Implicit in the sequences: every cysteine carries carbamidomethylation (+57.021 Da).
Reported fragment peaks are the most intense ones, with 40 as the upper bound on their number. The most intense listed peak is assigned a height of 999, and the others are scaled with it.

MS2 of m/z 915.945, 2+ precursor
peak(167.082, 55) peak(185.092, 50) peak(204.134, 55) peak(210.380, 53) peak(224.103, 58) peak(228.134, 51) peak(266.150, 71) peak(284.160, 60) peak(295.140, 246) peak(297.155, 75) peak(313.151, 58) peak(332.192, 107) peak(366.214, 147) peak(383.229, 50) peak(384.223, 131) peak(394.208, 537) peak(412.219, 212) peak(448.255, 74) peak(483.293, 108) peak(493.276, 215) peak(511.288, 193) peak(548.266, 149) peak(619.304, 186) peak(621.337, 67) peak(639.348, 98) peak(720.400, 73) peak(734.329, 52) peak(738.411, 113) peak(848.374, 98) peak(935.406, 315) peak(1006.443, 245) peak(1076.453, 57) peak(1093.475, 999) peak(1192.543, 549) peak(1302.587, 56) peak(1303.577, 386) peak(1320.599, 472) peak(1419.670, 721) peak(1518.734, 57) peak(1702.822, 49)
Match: AGPSVVQVSASNDASEQGK
P(correct): 99%
PTMs: none; Molecular formula: C74H123N23O31; Theoretical neutral mass: 1829.8755 Da; Backbone bonds with an ion: 14 of 18; Protein's organism: Nitrososphaera viennensis; Residues the ladder does not order: A1-G2, P3-S4, S15-E16, G18-K19
Assignments: 167.082: int PS-H2O; 185.092: int PS; 204.134: y2; 228.134: int VQ; 266.150: int PSV-H2O; 284.160: int PSV; 295.140: b4-H2O; 313.151: b4; 332.192: y3; 383.229: int PSVV; 384.223: a5; 394.208: b5-H2O; 412.219: b5; 483.293: a6; 493.276: b6-H2O; 511.288: b6; 548.266: y5; 619.304: y6; 621.337: b7-H2O; 639.348: b7; 720.400: b8-H2O; 734.329: y7; 738.411: b8; 848.374: y8; 935.406: y9; 1006.443: y10; 1076.453: y11-NH3; 1093.475: y11; 1192.543: y12; 1302.587: y13-H2O; 1303.577: y13-NH3; 1320.599: y13; 1419.670: y14; 1518.734: y15; 1702.822: y17

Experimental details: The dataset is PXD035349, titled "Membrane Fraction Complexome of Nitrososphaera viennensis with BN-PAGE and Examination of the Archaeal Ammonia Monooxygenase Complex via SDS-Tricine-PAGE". Material from Nitrososphaera viennensis EN76 was analysed. Sample details: strain: EN76; material: membrane fraction; medium: freshwater medium with ammonium chloride and pyruvate; setting: continuous bioreactor culture; extract: n-dodecyl-beta-D-maltoside solubilised membrane proteins, gel bands. The digestion used trypsin. Analysis was carried out on Q Exactive HF. The peak lists were processed by MaxQuant, which moves fragments of known charge to their 1+ m/z.